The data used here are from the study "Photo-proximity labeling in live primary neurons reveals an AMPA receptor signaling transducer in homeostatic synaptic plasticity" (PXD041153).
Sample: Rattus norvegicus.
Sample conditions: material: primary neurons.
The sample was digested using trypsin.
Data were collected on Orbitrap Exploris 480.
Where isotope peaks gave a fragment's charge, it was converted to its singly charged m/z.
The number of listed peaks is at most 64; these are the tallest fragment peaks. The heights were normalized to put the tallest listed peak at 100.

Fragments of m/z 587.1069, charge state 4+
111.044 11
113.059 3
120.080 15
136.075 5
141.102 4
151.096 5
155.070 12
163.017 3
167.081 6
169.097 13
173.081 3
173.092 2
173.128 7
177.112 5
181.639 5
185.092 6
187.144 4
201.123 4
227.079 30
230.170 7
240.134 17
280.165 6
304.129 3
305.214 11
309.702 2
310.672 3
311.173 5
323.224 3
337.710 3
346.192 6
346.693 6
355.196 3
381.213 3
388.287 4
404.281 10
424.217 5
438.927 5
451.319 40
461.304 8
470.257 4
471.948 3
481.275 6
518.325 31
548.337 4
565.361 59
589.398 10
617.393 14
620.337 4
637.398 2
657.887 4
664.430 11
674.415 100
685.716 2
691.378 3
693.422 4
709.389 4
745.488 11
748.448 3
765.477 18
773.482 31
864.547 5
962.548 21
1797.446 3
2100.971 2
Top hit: [TMTpro]-VGGVGVPAAPSITAVTVNK[TMTpro]
Probability correct: 99%
Modifications: a TMTpro tag on the N-terminus and a TMTpro tag on K19
Elemental formula: C93[13C]14H183N23[15N]4O30
Explained intensity: 67%
Cleavages seen: 11 of 18
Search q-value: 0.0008
Residues whose order the peaks leave open: P7-A14
Assignments: 451.319 y1 +K[TMTpro], 565.361 y2 +N, 664.430 y3 +V, 765.477 y4 +T, 864.547 y5 +V, 404.281 b1 +[TMTpro]-V, 461.304 b2 +G, 518.325 b3 +G, 617.393 b4 +V, 674.415 b5 +G, 773.482 b6 +V, 548.337 y2-NH3, 748.448 y4-NH3, 589.398 a4, 745.488 a6, 141.102 int(PA-CO), 167.081 int(PS-H2O), 169.097 int(PA), 173.092 int(TA), 173.128 int(SI-CO), 185.092 int(PS), 201.123 int(SI), 240.134 int(PAA), 424.217 int(PAAPS), 470.257 int(PSITA), 305.214 intact tag